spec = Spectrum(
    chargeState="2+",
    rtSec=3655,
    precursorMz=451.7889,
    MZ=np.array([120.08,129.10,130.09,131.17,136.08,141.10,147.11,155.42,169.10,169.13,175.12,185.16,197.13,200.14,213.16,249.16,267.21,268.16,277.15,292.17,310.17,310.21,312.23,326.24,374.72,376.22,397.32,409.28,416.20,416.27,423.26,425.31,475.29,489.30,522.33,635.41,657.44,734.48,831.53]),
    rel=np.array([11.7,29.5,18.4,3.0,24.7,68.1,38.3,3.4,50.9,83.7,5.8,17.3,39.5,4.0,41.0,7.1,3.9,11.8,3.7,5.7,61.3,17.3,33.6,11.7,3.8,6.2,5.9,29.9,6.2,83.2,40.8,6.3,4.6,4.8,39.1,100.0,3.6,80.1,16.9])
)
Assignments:
147.11	y(1) +K
310.17	y(2) +Y
423.26	y(3) +I
522.33	y(4) +V
635.41	y(5) +L
734.48	y(6) +V
831.53	y(7) +P
416.27	y(7)²⁺
169.10	b(2) +AP
268.16	b(3) +V
129.10	y(1)-H2O
130.09	y(1)-NH3
292.17	y(2)-H2O
141.10	a(2)
169.13	int PV-CO
185.16	int VL-CO
197.13	int PV
213.16	int VL
249.16	int IY-CO
277.15	int IY
310.21	int PVL
312.23	int VLV
326.24	int LVI
376.22	int VIY
409.28	int PVLV
425.31	int VLVI
136.08	imm(Y)
Call: APVLVIYK
Chance of being right: 0.99
Alternative assignments: -
Calculated mass: 901.5637 Da
Explained intensity: 94%
Bond coverage: 7 of 7
Termini: one end was not made by the enzyme

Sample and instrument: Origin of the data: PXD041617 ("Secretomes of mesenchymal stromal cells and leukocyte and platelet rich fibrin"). Species of origin: Homo sapiens. Conditions of this sample: material: L-PRF conditioned medium; extract: conditioned medium, 3 kDa ultrafiltration. Peptides were produced with trypsin as the protease. Mass spectrometer LTQ Orbitrap Elite, fragmentation HCD.